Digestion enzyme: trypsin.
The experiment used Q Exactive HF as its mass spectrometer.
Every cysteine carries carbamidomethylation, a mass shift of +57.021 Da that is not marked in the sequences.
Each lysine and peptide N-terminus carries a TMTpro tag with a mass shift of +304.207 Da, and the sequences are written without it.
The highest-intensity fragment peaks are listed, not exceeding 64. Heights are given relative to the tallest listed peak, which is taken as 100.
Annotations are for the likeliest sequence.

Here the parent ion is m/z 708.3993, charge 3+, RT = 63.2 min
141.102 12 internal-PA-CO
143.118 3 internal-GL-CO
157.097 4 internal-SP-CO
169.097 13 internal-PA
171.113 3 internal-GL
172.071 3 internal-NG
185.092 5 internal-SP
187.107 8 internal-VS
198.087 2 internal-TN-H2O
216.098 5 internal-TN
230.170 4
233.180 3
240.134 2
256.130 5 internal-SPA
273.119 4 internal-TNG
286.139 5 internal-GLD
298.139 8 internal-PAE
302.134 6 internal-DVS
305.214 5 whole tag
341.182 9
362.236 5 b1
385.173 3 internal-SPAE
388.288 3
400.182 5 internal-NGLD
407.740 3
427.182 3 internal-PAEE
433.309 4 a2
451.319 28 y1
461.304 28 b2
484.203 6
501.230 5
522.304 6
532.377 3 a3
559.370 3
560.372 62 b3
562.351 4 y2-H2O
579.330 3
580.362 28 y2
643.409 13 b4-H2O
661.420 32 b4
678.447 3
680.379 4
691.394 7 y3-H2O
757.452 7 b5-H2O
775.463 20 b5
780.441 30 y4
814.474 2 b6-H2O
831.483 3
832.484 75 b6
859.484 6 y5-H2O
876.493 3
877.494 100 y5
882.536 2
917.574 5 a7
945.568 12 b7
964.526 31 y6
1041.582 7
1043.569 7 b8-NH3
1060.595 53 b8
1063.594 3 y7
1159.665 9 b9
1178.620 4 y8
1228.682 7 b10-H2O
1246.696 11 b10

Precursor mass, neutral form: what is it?
The calculation (m/z − 1.00728) × 3 returns 2122.176 Da.

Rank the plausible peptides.
GVVTNGLDVSPAEEK (firm)

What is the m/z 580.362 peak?
m/z 580.362 is y2: the last 2 residues (EK), charge 1+.

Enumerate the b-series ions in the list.
b1, b2, b3, b4, b5, b6, b7, b8, b9 and b10.

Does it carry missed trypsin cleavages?
None present.